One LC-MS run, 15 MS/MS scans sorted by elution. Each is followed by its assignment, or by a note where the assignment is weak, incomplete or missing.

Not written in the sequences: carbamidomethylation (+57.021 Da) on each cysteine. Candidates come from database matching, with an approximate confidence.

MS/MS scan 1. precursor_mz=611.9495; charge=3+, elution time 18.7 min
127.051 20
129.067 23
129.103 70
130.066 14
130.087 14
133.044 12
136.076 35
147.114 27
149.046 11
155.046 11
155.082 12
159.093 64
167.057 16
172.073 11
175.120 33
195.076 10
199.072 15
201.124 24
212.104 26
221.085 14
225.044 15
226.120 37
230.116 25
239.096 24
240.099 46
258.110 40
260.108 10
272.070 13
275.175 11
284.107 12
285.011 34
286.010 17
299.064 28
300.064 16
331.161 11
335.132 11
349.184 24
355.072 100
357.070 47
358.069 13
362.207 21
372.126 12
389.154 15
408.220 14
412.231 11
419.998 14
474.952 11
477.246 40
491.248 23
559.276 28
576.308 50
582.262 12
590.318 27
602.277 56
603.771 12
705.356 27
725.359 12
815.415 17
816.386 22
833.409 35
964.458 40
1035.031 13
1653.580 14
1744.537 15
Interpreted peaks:
y1-18 129.103
y1-17 130.087
immonium C(cam) 133.044
y1 147.114
y2 275.175
b3 331.161
y3 362.207
y7^2+ 408.220
y4 491.248
b5 559.276
y5 590.318
Best match: KSDVECENGPQVESQK (0.90)
Probably co-isolated: QEMQEVQSSR, 2+, precursor 611.28. Ions: y1 175.120, b2 258.110, y3 349.184, b3 389.154, y4 477.246, y6 705.356, y8 964.458

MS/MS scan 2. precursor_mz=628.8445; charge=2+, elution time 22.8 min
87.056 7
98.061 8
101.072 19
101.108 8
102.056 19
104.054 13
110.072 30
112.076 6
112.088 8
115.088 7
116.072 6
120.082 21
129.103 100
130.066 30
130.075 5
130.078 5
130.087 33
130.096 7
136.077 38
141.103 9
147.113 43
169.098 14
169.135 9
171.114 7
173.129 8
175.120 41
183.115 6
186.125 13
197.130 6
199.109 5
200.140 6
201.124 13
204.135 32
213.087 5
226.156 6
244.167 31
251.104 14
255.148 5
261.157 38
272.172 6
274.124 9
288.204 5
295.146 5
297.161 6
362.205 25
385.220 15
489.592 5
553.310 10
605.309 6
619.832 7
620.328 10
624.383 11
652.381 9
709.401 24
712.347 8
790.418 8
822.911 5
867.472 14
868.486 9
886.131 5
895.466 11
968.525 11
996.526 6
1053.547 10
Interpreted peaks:
immonium K 101.108
immonium E 102.056
immonium R-17 112.088
y1-18 129.103
y1-17 130.087
y1 147.113
y2-18 186.125
y2 204.135
y3 261.157
y4 362.205
b3 385.220
b5 553.310
y6 605.309
prec-18^2+ 619.832
prec-17^2+ 620.328
a6 624.383
b6 652.381
b7 709.401
b9 996.526
b10 1053.547
Best match: RVEPAVGWTGGK (0.99)

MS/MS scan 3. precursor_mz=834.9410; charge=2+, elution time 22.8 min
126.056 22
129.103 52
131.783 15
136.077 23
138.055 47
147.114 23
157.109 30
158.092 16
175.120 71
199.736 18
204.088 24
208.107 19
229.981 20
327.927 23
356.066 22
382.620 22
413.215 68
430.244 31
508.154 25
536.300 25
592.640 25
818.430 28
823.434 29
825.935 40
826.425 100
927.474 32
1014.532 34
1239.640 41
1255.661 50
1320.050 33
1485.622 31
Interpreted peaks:
y1-18 157.109
y1-17 158.092
y1 175.120
y4-17 413.215
y4 430.244
prec-18^2+ 825.935
prec-17^2+ 826.425
y10 1014.532
b11 1239.640
y12 1255.661
Best match: RQEQLSPEGTLPASR (0.90)

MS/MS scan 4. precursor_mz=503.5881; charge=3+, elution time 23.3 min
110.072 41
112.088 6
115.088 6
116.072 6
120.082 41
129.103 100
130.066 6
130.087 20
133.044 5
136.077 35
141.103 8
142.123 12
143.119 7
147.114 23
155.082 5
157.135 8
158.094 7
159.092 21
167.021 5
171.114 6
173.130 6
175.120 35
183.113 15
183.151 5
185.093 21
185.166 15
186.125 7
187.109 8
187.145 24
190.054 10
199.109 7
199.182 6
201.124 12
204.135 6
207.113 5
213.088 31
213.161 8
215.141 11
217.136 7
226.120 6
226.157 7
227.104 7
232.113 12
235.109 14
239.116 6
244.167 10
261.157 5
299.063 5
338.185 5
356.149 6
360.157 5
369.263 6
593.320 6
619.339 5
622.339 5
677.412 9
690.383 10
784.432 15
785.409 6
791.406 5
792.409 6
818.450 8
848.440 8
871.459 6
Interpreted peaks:
immonium R-17 112.088
immonium F 120.082
y1-17 158.094
y1 175.120
a2 187.145
b2 215.141
y5 622.339
y7-64 784.432
y7 848.440
y8-64 871.459
Best match: ITPDFSPETM[+15.9949]KAR (0.90)

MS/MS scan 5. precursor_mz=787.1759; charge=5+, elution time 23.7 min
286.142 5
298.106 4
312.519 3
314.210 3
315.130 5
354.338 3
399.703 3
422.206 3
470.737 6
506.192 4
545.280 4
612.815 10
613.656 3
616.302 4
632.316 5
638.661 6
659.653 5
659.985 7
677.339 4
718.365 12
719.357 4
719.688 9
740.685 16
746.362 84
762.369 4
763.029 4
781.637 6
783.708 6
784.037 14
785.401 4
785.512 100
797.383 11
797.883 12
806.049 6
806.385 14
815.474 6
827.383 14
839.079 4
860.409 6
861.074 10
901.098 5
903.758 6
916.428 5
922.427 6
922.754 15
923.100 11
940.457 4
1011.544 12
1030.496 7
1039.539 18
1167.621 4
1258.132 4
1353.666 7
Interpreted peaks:
int(GEV) 286.142
int(QGE) 315.130
b7^2+ 422.206
b8^2+ 470.737
b4 545.280
b11^2+ 612.815
b5 632.316
y17^3+ 659.653
y17^3+ iso1 659.985
b12^2+ 677.339
b13-17^2+ 718.365
y20^3+ 740.685
b6 746.362
y21^3+ 783.708
y21^3+ iso1 784.037
y22^3+ 827.383
y23^3+ 860.409
y25^3+ 922.427
y25^3+ iso1 922.754
b8 940.457
a9 1011.544
y28^3+ 1030.496
b9 1039.539
b10 1167.621
b12 1353.666
Best match: RPQYSNPPVQGEVMEGADNQGAGEQGRPVRQNM[+15.9949]YR (0.50); RPQYSNPPVQGEVM[+15.9949]EGADNQGAGEQGRPVRQNMYR (0.40)
The fragments leave the site open.

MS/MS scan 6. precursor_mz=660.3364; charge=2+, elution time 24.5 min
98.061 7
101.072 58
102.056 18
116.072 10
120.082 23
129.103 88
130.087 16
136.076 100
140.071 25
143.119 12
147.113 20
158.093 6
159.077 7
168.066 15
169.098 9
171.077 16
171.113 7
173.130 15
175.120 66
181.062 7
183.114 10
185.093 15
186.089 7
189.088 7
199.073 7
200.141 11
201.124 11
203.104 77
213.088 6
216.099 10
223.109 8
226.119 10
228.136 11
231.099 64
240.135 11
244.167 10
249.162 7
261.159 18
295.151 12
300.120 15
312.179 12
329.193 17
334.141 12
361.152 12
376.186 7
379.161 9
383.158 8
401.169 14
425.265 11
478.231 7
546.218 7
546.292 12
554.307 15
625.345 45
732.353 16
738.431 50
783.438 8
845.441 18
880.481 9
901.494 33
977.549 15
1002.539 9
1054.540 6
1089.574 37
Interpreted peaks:
immonium E 102.056
immonium Y 136.076
y1-17 158.093
int(ST-18) 171.077
y1 175.120
int(ST) 189.088
a2 203.104
b2-18 213.088
b2 231.099
y2-17 295.151
b3-18 300.120
y2 312.179
b4-18 401.169
y3 425.265
y4 554.307
y5 625.345
y6 738.431
y7 901.494
y8 1002.539
y9 1089.574
Best match: TESTYLAEIHR (0.99)

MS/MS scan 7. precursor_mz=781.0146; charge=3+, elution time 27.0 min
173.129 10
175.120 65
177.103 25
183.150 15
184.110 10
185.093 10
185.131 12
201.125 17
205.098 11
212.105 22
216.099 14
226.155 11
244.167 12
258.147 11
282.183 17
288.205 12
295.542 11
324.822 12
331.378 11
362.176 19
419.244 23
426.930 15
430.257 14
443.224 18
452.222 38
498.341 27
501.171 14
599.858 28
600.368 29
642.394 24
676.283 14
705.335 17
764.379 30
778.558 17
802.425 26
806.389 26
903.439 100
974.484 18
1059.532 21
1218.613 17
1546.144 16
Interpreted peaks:
y1 175.120
b2-18 212.105
y2 288.205
b4 443.224
y4 498.341
y6 642.394
y7 802.425
y10-64 1059.532
Best match: QTNVQDQMDSASSM[+15.9949]CGSPLIR (0.50); QTNVQDQM[+15.9949]DSASSMCGSPLIR (0.40)
The fragments leave the site open.

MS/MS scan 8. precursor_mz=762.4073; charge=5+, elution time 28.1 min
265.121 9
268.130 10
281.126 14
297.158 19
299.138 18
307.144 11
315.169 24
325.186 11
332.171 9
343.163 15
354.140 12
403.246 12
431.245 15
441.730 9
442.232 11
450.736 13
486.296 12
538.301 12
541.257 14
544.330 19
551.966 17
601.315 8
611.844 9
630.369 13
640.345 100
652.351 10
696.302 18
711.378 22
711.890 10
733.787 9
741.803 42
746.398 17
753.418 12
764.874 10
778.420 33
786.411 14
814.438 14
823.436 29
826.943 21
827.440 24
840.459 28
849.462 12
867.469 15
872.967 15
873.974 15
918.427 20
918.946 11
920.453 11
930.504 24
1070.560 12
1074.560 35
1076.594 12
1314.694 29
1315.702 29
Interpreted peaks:
int(PNS-18) 281.126
int(PNS) 299.138
a4 315.169
int(IPN) 325.186
int(HPP) 332.171
b4 343.163
b5 442.232
y6 640.345
b20^3+ 652.351
b16-17^2+ 746.398
y7 753.418
y15^2+ 778.420
b17-18^2+ 814.438
b17^2+ 823.436
y16^2+ 826.943
y16^2+ iso1 827.440
y8 840.459
b18^2+ 872.967
y10 1074.560
b14 1314.694
b14 iso1 1315.702
Best match: GDGLVAPRPGSVAHPPHVIPNSPPSTPVPHSLPPSPSR (0.90)

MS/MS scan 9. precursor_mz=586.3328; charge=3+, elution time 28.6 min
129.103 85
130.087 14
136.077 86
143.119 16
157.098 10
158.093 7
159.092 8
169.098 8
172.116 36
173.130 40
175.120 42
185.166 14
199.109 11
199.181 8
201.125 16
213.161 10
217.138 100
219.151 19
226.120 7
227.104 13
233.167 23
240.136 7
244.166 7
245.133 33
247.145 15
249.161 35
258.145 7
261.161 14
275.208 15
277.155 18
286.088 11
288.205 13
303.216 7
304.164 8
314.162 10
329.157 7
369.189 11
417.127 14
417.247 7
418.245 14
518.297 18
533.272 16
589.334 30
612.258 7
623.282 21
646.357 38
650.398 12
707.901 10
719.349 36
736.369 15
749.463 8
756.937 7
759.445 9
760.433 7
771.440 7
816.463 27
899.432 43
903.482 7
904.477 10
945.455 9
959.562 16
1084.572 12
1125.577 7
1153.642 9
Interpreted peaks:
y1-18 129.103
y1-17 130.087
a2 217.138
b2 245.133
y2 275.208
y13^2+ 756.937
y8 959.562
y10 1153.642
Best match: MLVFLGHTNVEQIKK (0.90)

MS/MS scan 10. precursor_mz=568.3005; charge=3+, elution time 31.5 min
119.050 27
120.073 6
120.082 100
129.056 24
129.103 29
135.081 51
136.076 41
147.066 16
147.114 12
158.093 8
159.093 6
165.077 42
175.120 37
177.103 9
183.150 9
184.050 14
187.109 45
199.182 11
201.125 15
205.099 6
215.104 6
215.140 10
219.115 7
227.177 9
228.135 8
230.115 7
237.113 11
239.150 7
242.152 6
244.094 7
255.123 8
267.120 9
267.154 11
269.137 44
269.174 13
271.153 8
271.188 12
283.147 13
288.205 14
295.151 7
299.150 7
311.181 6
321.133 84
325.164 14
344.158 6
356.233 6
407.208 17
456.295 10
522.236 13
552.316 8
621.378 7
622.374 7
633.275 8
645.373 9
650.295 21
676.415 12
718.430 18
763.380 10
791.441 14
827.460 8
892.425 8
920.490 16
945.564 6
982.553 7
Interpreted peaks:
y1-17 158.093
y1 175.120
a2 199.182
b2 227.177
y3 407.208
y4 522.236
b5-18 552.316
y5-17 633.275
y5 650.295
y6 763.380
y7 892.425
Best match: ILTQNIQEIQDTMR (0.90)

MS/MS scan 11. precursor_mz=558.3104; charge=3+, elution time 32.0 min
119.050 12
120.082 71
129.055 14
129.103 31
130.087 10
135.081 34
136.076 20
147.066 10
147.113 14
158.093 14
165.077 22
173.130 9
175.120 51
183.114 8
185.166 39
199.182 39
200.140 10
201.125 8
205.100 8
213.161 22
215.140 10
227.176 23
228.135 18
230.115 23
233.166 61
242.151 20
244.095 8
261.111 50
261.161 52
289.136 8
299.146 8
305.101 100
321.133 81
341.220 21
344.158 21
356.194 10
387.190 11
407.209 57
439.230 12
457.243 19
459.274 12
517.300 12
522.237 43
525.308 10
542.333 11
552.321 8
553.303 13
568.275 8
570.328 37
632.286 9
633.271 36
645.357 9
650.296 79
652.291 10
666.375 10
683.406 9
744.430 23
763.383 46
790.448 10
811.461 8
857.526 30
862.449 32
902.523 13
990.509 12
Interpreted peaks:
y1-17 158.093
y1 175.120
a2 199.182
b2 227.176
y2-17 289.136
int(IQV) 341.220
int(TQN) 344.158
int(QNI) 356.194
y3 407.209
int(LTQN) 457.243
y4 522.237
a5 542.333
b5-18 552.321
b5-17 553.303
b5 570.328
y5-18 632.286
y5-17 633.271
y5 650.296
b6 683.406
y6 763.383
y7 862.449
y8 990.509
Best match: ILTQNIQVIQDTMR (0.99)

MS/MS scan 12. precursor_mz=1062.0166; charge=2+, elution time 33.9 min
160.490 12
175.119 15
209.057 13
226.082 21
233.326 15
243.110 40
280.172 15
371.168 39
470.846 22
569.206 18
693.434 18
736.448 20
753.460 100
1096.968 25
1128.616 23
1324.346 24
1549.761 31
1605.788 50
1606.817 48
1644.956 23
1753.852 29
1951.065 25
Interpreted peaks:
y1 175.119
b2-17 226.082
b2 243.110
b3 371.168
y7 753.460
y11 1128.616
y15 1605.788
Best match: NQQFGPYCGNGFPGPLTIR (0.90)

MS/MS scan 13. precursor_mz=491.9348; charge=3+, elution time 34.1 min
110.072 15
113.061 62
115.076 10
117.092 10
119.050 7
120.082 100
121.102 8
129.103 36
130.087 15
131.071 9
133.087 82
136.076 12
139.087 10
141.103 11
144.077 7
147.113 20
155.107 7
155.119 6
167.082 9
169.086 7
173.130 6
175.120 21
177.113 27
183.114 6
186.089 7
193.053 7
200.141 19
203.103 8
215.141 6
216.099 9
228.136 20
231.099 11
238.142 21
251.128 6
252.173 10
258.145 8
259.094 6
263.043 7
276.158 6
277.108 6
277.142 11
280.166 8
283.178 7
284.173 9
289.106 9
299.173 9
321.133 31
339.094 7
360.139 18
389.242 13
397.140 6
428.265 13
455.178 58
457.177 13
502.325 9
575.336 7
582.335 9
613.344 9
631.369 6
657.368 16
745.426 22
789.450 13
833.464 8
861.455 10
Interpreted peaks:
y1-18 129.103
y1-17 130.087
y1 147.113
a2 200.141
b2 228.136
y2-18 258.145
y2 276.158
b3 299.173
y3 389.242
y4 502.325
y5 631.369
y7 861.455
Best match: NLANTVTEEILEK (0.90)

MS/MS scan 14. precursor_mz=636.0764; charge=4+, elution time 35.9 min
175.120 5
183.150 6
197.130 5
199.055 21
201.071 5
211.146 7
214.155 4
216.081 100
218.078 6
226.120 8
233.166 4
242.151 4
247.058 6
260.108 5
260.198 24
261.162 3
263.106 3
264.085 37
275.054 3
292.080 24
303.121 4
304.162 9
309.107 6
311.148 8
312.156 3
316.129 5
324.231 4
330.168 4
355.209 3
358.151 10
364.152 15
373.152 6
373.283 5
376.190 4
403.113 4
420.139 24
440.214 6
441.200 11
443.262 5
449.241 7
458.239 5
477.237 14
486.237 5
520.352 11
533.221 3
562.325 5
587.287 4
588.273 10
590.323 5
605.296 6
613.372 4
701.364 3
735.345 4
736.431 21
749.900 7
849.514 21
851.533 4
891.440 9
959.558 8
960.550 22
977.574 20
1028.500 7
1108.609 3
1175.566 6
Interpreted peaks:
y1 175.120
y2 304.162
b2 316.129
b3 373.152
a4 458.239
b4 486.237
y5-17 587.287
y12^2+ 701.364
y6 735.345
y13^2+ 749.900
y8 891.440
y9 1028.500
y10 1175.566
Best match: WEGLPQQGFPIIFHGVMGKDER (0.90)
Probably co-isolated: CMQLTDFILK, 2+, precursor 634.83. Ions: y2 260.198, b2 292.080, y3 373.283, b3 420.139, y4 520.352, b4 533.221, y6 736.431, y7 849.514, y8 977.574, y9 1108.609

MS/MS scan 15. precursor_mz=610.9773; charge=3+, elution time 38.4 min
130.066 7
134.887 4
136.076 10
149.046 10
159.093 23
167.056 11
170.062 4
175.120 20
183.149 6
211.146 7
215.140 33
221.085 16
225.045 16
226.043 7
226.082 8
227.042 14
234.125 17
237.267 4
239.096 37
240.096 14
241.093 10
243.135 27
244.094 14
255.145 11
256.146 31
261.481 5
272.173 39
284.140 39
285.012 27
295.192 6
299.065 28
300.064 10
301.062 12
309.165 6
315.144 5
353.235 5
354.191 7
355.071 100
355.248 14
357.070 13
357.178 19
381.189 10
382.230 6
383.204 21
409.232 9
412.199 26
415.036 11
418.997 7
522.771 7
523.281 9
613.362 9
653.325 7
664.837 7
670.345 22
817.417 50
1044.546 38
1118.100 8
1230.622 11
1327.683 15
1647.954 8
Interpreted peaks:
immonium W 159.093
y1 175.120
a2 215.140
b2 243.135
y2-17 255.145
y2 272.173
b3 357.178
y3 409.232
int(PWQ) 412.199
y8^2+ 522.771
y4 523.281
y5-17 653.325
y5 670.345
y6 817.417
y8 1044.546
y9 1230.622
y10 1327.683
Best match: IENFPWQVFFNHPR (0.99)

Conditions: The sample was taken from Mus musculus. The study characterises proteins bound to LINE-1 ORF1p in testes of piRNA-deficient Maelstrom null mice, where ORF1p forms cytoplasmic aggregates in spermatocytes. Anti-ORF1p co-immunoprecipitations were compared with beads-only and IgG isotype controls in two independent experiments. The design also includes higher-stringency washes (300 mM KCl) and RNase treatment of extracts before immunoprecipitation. Experimental condition: strain: C57BL/6; material: testis extract; genotype: Mael knockout; time: 3 months of age; treatment: anti-ORF1p immunoprecipitation; rnase treatment: none. For digestion, trypsin was used. How were the spectra acquired? On Q Exactive, using HCD.